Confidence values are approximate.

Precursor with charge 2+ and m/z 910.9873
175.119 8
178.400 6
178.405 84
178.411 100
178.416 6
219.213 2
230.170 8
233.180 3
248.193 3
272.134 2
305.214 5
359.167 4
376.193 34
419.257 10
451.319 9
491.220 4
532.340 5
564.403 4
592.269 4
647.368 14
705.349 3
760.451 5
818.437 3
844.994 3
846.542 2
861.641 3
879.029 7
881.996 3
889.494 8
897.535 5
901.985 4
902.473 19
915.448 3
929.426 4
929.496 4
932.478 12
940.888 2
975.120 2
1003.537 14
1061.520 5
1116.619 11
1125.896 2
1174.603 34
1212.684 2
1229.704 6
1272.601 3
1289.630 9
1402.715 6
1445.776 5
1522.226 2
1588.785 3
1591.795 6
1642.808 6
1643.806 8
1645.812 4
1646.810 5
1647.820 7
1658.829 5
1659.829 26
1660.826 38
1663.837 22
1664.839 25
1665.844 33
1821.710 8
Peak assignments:
y(1): 175.119
y(3): 376.193
y(4): 491.220
y(5): 592.269
y(6): 705.349
y(7): 818.437
y(8): 932.478
y(9): 1061.520
y(10): 1174.603
y(11): 1289.630
y(12): 1402.715
b(1): 419.257
b(2): 532.340
b(3): 647.368
b(4): 760.451
b(5): 889.494
b(6): 1003.537
b(7): 1116.619
b(8): 1229.704
b(10): 1445.776
y(2)-17: 272.134
y(3)-17: 359.167
y(8)-17: 915.448
y(11)-17: 1272.601
b(8)-17: 1212.684
parent-18^2: 901.985
parent-17^2: 902.473
intact tag: 305.214
Putative peptide: (tmtpro)-NLDLENLITDSNR (prob. 99%)
Modified residues: a TMTpro tag on the N-terminus
Formula: C70[13C]7H130N20[15N]2O28
Calculated mass: 1819.9600 Da
Precursor mass error: +0.0 ppm
Matched intensity: 35%
Bonds covered: 11 of 12
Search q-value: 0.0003
Taxon: Homo sapiens
Observed mass: 1819.960 Da
Residues the ladder does not order: S11-N12

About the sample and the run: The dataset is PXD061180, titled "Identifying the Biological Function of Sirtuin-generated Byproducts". Biological source: Homo sapiens. Conditions of this sample: strain: HCT116; material: cell lysate; extract: soluble fraction after 48-58 °C heat gradient; multiplexed treatments: water control, O-acetyl-ADP-ribose, ADP-ribose, nicotinamide, NAD, AMP (1 mM each). Digest: trypsin. The spectra come from Orbitrap Fusion Lumos, and fragmentation was by HCD.